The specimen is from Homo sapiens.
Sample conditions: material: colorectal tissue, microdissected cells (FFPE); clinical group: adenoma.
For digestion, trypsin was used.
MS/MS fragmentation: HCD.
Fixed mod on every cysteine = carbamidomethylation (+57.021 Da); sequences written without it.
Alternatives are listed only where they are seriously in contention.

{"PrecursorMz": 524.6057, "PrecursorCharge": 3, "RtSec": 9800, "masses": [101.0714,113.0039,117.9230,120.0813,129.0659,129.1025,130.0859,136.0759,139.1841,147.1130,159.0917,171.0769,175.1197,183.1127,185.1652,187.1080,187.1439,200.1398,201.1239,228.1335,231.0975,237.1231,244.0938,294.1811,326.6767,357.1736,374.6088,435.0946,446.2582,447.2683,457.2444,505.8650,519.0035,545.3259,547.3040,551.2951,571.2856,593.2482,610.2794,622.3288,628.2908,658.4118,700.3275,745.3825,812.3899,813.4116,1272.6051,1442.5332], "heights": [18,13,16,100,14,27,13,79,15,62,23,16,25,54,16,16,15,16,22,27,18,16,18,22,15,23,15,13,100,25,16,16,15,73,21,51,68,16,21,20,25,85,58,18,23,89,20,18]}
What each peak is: 147.11 (y1) | 294.18 (y2) | 457.24 (y3) | 571.29 (y4) | 700.33 (y5) | 813.41 (y6) | 228.13 (b2) | 357.17 (b3) | 129.10 (y1-H2O) | 130.09 (y1-NH3) | 628.29 (b6-H2O) | 101.07 (a1) | 200.14 (a2) | 231.10 (internal ET) | 244.09 (internal EN) | 120.08 (imm(F)) | 136.08 (imm(Y))
Plausible peptides:
1. QVETSTILENYFK - 0.99
Molecular formula: C71H110N16O24
Monoisotopic mass: 1570.7879 Da
Backbone bonds with an ion: 8 of 12
Species: Homo sapiens
Stretches of unproven order: Q1-V2, T4-I7